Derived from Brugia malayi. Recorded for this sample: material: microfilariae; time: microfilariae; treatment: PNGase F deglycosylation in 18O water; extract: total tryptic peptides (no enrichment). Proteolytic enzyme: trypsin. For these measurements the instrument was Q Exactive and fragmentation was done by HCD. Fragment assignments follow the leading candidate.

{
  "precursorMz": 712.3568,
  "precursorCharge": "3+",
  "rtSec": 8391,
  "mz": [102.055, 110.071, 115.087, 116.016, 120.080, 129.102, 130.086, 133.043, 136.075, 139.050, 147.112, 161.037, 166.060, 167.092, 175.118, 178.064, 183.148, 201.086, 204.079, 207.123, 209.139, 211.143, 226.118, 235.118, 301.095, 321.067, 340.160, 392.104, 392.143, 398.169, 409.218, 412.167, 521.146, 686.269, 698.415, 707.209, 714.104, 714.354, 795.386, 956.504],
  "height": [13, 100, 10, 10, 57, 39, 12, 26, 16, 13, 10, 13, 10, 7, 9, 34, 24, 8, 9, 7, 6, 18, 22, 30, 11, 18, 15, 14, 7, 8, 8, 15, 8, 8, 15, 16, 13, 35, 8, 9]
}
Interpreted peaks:
mz,ion
175.118,y1 +R
795.386,y6
409.218,b4
102.055,immonium E
110.071,immonium H
120.080,immonium F
133.043,immonium C(cam)
136.075,immonium Y
Best candidate: SALHVITEFVENPSC(cam)IYR
Match confidence: 0.60